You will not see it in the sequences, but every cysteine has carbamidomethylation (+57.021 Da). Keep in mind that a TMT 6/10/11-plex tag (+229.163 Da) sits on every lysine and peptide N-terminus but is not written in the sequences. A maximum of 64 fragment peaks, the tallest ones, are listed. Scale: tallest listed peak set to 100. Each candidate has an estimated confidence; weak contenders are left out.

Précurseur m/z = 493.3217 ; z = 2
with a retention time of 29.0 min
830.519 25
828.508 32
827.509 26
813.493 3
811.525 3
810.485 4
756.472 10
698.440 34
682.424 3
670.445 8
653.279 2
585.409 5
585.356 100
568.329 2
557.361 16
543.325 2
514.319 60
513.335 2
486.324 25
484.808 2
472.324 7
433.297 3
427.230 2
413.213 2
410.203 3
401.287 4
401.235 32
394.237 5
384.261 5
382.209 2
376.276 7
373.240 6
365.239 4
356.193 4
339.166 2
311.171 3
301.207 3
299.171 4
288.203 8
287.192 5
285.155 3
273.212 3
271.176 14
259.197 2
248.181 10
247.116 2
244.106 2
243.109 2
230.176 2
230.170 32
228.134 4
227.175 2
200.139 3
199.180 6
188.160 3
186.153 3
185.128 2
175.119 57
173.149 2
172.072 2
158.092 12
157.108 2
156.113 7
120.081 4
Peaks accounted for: 175.119 y1 +R | 288.203 y2 +L | 401.287 y3 +L | 472.324 y4 +A | 585.409 y5 +L | 287.192 b1 +G | 401.235 b2 +N | 514.319 b3 +L | 585.356 b4 +A | 698.440 b5 +L | 811.525 b6 +L | 157.108 y1-H2O | 158.092 y1-NH3 | 271.176 y2-NH3 | 384.261 y3-NH3 | 682.424 y6-NH3 | 568.329 b4-NH3 | 259.197 a1 | 373.240 a2 | 486.324 a3 | 557.361 a4 | 670.445 a5 | 484.808 parent-NH3^2 | 185.128 internal LA | 199.180 internal LL-CO | 200.139 internal NL-CO | 227.175 internal LL | 228.134 internal NL | 299.171 internal NLA | 230.170 intact tag
Candidates:
1) GNLALLR (prob. 50%)
2) GNLAIIR (prob. 50%)

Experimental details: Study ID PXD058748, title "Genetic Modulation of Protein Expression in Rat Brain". Sample: Rattus norvegicus. Protein digestion was performed with trypsin. Spectra from Orbitrap Fusion, fragmentation method HCD.